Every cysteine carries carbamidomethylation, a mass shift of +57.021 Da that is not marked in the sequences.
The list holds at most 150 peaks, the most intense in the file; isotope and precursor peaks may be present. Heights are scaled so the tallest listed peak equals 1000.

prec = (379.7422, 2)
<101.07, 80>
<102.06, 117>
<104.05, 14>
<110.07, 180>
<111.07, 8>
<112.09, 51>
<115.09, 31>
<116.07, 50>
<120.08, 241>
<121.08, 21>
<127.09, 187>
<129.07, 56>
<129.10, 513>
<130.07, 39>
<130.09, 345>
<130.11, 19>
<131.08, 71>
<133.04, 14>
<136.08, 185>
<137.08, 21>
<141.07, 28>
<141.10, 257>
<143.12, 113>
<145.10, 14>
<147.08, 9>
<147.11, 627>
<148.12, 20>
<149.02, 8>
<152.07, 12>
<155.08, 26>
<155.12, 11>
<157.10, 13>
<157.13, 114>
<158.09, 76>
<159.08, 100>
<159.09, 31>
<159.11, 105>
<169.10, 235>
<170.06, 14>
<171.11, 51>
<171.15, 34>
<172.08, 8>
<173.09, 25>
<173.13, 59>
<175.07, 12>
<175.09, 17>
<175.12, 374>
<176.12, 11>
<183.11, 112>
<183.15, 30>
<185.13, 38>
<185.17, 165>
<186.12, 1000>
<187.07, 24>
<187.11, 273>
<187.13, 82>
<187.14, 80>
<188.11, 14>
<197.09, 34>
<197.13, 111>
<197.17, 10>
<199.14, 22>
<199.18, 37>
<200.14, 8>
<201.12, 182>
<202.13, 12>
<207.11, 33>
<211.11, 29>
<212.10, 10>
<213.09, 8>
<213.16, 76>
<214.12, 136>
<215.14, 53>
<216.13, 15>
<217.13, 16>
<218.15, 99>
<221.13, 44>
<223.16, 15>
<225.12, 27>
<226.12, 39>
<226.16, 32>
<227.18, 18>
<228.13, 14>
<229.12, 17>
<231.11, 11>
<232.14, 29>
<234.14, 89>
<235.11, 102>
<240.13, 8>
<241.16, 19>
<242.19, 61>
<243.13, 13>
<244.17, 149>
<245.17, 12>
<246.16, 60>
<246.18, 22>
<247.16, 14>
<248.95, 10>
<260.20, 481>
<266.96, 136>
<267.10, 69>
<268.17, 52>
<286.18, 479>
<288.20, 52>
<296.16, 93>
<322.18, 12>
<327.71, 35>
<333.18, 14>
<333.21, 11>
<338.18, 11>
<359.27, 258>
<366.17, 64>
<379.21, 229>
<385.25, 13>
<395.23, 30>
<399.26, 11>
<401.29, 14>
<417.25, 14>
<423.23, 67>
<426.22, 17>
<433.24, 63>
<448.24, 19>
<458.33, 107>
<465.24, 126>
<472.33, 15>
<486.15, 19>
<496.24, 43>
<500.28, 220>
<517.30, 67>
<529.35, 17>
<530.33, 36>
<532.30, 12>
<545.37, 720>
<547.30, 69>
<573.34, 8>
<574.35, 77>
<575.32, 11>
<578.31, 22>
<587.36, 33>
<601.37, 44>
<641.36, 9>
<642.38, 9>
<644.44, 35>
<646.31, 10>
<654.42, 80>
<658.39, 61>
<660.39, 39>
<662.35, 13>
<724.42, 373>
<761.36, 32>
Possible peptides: {"NVSVVIK": "high"}
PTMs: none
Formula: C34H63N9O10
Error: +0.1 ppm
Bond coverage: 6 of 6
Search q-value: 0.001
Order taken from the database: none
Labelled peaks: 129.10 y1-H2O, 130.09 y1-NH3, 130.11 y1-H2O iso1, 147.11 y1, 148.12 y1 iso1, 186.12 a2, 187.13 a2 iso1, 197.09 b2-NH3, 214.12 b2, 242.19 y2-H2O, 260.20 y2, 268.17 VSV-H2O internal, 286.18 VSV internal, 359.27 y3, 399.26 SVVI internal, 458.33 y4, 545.37 y5, 644.44 y6

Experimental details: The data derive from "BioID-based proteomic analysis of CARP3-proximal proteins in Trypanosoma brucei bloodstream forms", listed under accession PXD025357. Sample organism: Trypanosoma brucei. Conditions of this sample: material: cells; time: bloodstream form. The digestion used trypsin. Which instrument? Q Exactive. Processing: isotope clusters collapsed and converted to charge 1; other peaks left as measured.